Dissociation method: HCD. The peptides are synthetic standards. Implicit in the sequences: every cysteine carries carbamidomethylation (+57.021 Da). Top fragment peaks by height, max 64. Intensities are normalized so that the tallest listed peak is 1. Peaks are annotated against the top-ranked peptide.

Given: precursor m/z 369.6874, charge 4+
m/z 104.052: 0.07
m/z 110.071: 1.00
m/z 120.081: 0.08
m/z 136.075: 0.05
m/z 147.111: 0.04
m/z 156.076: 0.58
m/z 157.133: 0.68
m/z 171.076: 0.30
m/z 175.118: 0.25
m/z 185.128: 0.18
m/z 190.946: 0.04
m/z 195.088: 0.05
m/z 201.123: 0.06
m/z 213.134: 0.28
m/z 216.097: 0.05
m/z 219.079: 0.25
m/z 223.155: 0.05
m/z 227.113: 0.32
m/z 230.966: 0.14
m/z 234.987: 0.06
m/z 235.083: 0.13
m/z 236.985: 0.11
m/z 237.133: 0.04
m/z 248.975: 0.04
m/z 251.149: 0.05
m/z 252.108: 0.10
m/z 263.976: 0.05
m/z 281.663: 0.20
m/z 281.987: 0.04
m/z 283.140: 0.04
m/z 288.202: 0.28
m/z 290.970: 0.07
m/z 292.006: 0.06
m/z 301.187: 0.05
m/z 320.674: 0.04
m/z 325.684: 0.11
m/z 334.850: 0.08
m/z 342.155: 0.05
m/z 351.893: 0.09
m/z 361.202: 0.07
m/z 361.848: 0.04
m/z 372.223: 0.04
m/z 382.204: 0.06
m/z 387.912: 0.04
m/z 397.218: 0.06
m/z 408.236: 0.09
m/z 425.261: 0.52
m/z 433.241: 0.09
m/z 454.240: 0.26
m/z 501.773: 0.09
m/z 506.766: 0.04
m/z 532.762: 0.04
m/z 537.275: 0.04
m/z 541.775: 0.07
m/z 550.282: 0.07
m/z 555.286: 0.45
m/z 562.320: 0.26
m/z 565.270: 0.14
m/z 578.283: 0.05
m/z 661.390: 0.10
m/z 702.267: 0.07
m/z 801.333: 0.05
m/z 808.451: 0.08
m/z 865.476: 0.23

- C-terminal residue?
  The residue is arginine (R).

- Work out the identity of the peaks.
  110.071 -> imm H; 425.261 -> y3; 213.134 -> y3++; 288.202 -> y2; 562.320 -> y4; 175.118 -> y1; 865.476 -> y7; 281.663 -> y4++; 661.390 -> y5; 252.108 -> int. NH; 408.236 -> y3-NH3; 433.241 -> y7++; 501.773 -> y8++; 808.451 -> y6; 120.081 -> imm F; 334.850 -> y8+++; 550.282 -> y9-NH3++; 104.052 -> imm M; 201.123 -> a2; 342.155 -> int. HGF; 251.149 -> int. HI; 195.088 -> int. HG; 223.155 -> int. HI-CO; 237.133 -> int. VH

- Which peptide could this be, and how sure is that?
  LDMNHGFVHHIR
Conf.: confident

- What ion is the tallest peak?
  The signal at m/z 110.071 is annotated imm H: the immonium ion of histidine.

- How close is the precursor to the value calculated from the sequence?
  A theoretical m/z of 369.6886 puts the error at -3.2 ppm.

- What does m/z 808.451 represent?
  m/z 808.451 is identified as y6, representing the last 6 residues (FVHHIR), charge 1+.